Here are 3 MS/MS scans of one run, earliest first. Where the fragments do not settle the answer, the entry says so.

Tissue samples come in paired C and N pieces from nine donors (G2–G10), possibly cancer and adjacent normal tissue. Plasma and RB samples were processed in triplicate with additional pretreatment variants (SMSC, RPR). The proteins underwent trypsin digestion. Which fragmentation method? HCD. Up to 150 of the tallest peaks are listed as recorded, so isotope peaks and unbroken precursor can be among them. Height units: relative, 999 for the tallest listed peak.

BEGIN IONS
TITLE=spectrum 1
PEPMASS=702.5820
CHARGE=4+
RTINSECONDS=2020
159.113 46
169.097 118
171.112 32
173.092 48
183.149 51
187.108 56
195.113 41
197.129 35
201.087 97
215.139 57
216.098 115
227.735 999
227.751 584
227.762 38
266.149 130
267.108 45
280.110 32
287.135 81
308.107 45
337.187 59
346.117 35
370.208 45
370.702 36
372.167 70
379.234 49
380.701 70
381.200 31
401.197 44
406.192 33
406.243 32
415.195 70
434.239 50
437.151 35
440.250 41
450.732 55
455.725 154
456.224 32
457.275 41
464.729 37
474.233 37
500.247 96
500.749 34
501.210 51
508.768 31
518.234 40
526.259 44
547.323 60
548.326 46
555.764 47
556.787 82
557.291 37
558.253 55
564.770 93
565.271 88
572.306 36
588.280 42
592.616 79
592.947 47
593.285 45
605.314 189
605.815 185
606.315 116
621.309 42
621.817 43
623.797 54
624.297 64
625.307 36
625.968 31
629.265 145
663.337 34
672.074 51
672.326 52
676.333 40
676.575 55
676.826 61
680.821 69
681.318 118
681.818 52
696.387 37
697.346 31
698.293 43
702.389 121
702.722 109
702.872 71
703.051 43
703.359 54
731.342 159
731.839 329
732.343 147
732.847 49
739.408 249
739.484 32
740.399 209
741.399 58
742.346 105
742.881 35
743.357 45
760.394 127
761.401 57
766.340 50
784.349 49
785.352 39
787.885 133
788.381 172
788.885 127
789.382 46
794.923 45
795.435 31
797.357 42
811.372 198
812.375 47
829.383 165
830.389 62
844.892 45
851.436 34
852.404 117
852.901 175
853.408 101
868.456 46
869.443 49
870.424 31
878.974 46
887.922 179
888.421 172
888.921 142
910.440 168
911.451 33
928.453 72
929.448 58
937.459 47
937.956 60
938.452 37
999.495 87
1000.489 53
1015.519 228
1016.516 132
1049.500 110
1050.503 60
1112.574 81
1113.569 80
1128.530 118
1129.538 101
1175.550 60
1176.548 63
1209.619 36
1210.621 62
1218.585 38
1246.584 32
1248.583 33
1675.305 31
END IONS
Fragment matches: 434.239 [y3 +MVK(cam)], 1218.585 [y21++], 372.167 [b3 +AYH], 501.210 [b4 +E], 629.265 [b5 +Q], 742.346 [b6 +L], 829.383 [b7 +S], 415.195 [b7++], 928.453 [b8 +V], 464.729 [b8++], 999.495 [b9 +A], 500.247 [b9++], 1128.530 [b10 +E], 564.770 [b10++], 621.309 [b11++ +I], 187.108 [y1-NH3], 811.372 [b7-H2O], 406.192 [b7-H2O++], 910.440 [b8-H2O], 455.725 [b8-H2O++], 555.764 [b10-H2O++], 287.135 [internal TNA], 346.117 [internal NAC(cam)], 437.151 [internal C(cam)FE], 456.224 [b8-H2O++ 13C], 500.749 [b9++ 13C], 565.271 [b10++ 13C], 812.375 [b7-H2O 13C], 830.389 [b7 13C], 911.451 [b8-H2O 13C], 929.448 [b8 13C], 1000.489 [b9 13C], 1129.538 [b10 13C]
Candidate peptides: {"AYHEQLSVAEITNAC(cam)FEPANQMVK(cam)": "30%", "AYHEQLSVAEITNAC(cam)FEPANQM(cam)VK": "10%"}
Too few site-determining ions to place the modification firmly.

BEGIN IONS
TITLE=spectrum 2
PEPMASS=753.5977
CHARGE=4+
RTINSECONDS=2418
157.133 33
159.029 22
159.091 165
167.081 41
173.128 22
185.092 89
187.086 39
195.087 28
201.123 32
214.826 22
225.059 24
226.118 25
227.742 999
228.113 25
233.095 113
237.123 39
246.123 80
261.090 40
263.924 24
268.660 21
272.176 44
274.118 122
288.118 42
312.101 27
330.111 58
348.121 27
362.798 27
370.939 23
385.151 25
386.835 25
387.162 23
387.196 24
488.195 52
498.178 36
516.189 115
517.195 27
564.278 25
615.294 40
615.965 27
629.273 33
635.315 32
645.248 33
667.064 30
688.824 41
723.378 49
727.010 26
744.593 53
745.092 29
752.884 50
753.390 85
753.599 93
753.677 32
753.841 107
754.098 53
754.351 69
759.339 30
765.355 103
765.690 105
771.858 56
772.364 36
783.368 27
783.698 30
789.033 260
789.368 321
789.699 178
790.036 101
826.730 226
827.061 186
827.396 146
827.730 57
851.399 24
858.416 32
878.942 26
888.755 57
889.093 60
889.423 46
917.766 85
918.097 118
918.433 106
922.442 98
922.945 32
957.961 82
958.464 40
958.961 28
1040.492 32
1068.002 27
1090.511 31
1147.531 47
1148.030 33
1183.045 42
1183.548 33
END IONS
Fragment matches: 564.278 [y5], 635.315 [y6 +A], 771.858 [y14++], 922.442 [y17++ +STI], 615.294 [y17+++], 957.961 [y18++ +A], 727.010 [y20+++ +TY], 1147.531 [y21++ +D], 765.355 [y21+++], 1183.045 [y22++ +A], 789.033 [y22+++], 826.730 [y23+++ +I], 888.755 [y24+++ +W], 917.766 [y25+++ +S], 261.090 [b2 +EM], 348.121 [b3 +S], 330.111 [b3-H2O], 516.189 [b4-H2O], 629.273 [b5-H2O], 233.095 [a2], 753.599 [precursor++++], 173.128 [internal VT-CO], 195.087 [internal GH], 201.123 [internal VT], 246.123 [internal SW-CO], 274.118 [internal SW], 288.118 [internal ADT], 159.091 [immonium W], 517.195 [b4-H2O 13C], 765.690 [y21+++ 13C], 772.364 [y14++ 13C], 789.368 [y22+++ 13C], 789.699 [y22+++ 13C2], 790.036 [y22+++ 13C3], 827.061 [y23+++ 13C], 827.396 [y23+++ 13C2], 827.730 [y23+++ 13C3], 889.093 [y24+++ 13C], 889.423 [y24+++ 13C2], 918.097 [y25+++ 13C], 918.433 [y25+++ 13C2], 922.945 [y17++ 13C], 958.464 [y18++ 13C], 958.961 [y18++ 13C2], 1148.030 [y21++ 13C], 1183.548 [y22++ 13C]
Candidate peptides: {"EMSWIADTYASTIGHYDINAHAC(cam)VTGK": "90%"}
Modified residues: carbamidomethylation on C23
Precursor error: +0.9 ppm
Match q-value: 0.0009

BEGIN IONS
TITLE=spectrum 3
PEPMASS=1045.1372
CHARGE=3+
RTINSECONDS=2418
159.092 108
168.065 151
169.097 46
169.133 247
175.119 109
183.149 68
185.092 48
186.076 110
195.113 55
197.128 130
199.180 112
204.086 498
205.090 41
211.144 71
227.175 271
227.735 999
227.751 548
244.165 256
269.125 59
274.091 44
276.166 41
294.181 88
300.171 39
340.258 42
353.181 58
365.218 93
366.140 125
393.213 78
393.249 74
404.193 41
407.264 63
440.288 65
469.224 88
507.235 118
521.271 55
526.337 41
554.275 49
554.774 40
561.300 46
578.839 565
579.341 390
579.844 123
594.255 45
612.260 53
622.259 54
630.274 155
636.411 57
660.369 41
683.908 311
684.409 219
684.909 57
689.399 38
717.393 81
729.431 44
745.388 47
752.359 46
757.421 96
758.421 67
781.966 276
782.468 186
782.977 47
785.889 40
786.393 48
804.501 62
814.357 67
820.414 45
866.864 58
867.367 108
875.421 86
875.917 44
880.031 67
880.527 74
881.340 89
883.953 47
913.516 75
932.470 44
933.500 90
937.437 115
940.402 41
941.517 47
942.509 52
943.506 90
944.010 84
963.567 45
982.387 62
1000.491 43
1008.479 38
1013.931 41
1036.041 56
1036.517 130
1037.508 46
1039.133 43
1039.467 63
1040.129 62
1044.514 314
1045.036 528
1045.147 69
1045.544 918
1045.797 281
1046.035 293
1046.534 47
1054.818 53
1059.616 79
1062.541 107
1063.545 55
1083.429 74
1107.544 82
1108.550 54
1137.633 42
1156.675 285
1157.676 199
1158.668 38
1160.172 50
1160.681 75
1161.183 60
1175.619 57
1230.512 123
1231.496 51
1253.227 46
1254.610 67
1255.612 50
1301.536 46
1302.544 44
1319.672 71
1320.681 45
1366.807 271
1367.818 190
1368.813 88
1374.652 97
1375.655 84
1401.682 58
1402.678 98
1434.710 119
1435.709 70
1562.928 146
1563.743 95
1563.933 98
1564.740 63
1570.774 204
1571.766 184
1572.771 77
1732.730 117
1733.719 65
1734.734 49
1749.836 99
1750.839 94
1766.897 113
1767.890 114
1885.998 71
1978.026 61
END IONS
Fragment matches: 175.119 [y1 +R], 507.235 [y4 +ATC(cam)], 622.259 [y5 +D], 881.340 [y8 +GSD], 982.387 [y9 +T], 1083.429 [y10 +T], 1230.512 [y11 +F], 1301.536 [y12 +A], 1732.730 [y16], 866.864 [y16++], 940.402 [y17++ +F], 1013.931 [y18++ +F], 752.359 [b7], 937.437 [b9 +NA], 469.224 [b9++], 1036.517 [b10 +V], 1107.544 [b11 +A], 554.275 [b11++], 1254.610 [b12 +F], 1401.682 [b13 +F], 1039.133 [precursor-H2O+++], 554.774 [b11++ 13C], 867.367 [y16++ 13C], 1039.467 [precursor-H2O+++ 13C], 1108.550 [b11 13C], 1255.612 [b12 13C], 1302.544 [y12 13C], 1402.678 [b13 13C], 1733.719 [y16 13C], 1734.734 [y16 13C2]
Candidate peptides: {"IGHESDINAVAFFPNGYAFTTGSDDATC(cam)R": "90%"}
Modified residues: carbamidomethylation on C28
Precursor error: +0.5 ppm
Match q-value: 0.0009